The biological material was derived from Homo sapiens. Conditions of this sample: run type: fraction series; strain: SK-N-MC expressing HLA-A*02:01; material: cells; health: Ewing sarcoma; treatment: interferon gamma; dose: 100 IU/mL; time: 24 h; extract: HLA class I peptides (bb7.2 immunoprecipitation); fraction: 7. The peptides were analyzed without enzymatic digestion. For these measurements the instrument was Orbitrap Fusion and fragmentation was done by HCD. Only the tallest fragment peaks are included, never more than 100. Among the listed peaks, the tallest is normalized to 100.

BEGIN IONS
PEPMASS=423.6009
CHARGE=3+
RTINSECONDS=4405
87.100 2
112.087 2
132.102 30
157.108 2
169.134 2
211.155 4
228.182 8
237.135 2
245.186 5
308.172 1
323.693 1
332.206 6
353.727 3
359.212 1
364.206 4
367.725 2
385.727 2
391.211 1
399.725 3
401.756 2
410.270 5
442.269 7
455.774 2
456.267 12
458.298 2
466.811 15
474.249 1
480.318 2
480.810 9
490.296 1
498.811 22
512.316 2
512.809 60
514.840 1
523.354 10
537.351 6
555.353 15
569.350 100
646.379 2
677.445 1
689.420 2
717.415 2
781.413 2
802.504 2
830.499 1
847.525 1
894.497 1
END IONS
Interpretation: RVM[+15.9949]APRALLLL (very high, 99%)
PTMs: oxidation on M3
Calculated mass: 1267.7798 Da
Precursor error: +0.8 ppm
Intensity explained: 63%
Protein match: HLA class I histocompatibility antigen, C alpha chain (HLA-C, P10321)
Protein positions: 2-12
Labelled peaks: 112.09 [imm(R-NH3)]; 132.10 [y1]; 228.18 [a2]; 245.19 [y2]; 364.21 [b6^2]; 391.21 [b7-NH3^2]; 399.73 [b7^2]; 456.27 [b8^2]; 474.25 [b4]; 512.81 [b9^2]; 569.35 [b10^2]; 781.41 [b7-NH3]; 847.53 [b8-CH4SO]; 894.50 [b8-NH3]